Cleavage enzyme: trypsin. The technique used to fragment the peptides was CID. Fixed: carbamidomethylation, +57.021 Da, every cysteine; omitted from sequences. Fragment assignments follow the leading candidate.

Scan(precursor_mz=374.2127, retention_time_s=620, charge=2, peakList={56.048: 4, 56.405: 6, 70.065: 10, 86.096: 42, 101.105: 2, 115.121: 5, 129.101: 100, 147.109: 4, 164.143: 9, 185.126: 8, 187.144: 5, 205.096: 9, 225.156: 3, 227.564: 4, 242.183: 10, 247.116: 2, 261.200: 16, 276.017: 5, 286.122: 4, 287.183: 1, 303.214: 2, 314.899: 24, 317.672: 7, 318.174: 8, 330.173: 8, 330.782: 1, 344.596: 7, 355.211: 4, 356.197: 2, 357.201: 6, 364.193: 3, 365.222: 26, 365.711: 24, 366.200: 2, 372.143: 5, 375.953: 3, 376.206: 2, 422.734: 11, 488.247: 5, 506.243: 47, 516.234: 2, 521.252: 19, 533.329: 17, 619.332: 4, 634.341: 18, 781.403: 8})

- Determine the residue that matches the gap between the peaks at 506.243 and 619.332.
  For a gap of 113.089, the match is leucine or isoleucine (L/I), with residue mass 113.084.

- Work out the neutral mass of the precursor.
  By the relation M = (m/z − 1.00728) × 2, M is 746.411 Da.

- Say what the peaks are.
  y3 318.17 | y5 506.24 | y6 619.33 | b2 242.18 | y1-H2O 129.10 | b2-NH3 225.16 | immonium L/I 86.10

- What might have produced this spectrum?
  KLGMGNK
Reliability: 0.85
Lower-ranked matches: something else (confidence 0.15)

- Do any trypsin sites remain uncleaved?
  1 missed, following K1.

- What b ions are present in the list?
  b2.